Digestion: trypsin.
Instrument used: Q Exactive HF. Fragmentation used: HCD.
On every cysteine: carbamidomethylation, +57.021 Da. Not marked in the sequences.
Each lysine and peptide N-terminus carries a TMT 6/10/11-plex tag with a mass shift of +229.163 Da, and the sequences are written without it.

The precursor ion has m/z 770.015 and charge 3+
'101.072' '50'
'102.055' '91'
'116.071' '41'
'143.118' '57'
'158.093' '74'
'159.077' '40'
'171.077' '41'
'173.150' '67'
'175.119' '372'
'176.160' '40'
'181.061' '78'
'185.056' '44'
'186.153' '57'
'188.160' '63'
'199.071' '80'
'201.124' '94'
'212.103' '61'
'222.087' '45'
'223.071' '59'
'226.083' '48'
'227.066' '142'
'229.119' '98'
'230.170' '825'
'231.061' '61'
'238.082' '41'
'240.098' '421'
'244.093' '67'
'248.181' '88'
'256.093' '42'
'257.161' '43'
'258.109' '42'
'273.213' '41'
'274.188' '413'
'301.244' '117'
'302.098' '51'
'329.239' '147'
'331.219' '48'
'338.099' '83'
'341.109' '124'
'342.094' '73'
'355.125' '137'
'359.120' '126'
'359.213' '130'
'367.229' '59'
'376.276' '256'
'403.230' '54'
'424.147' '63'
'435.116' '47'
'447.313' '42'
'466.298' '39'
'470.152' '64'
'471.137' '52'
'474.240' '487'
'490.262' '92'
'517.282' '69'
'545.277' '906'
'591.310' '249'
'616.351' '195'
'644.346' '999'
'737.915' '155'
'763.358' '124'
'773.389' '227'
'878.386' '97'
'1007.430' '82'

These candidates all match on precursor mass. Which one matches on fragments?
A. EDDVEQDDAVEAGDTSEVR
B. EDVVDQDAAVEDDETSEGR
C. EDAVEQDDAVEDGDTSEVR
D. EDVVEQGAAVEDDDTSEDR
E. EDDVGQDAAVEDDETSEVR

The answer is C. Matched b and y ions by option: 8 for A, 3 for B, 13 for C, 3 for D and 7 for E.

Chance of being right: 0.99
Peak identities: y1+ = 175.119 | y2+ = 274.188 | y3+ = 403.230 | y4+ = 490.262 | y5+ = 591.310 | y7+ = 763.358 | y8+ = 878.386 | y9+ = 1007.430 | b1+ = 359.213 | b2+ = 474.240 | b3+ = 545.277 | b4+ = 644.346 | b5+ = 773.389 | y1-NH3+ = 158.093 | y2-NH3+ = 257.161 | a1+ = 331.219 | a3+ = 517.282 | a4+ = 616.351 | internal VE-CO = 201.124 | internal VE = 229.119 | internal DD = 231.061 | internal EQ-H2O = 240.098 | internal QD = 244.093 | internal EQ = 258.109 | internal DDA = 302.098 | internal QDD = 359.120 | immonium Q = 101.072 | immonium E = 102.055 | cleaved tag = 230.170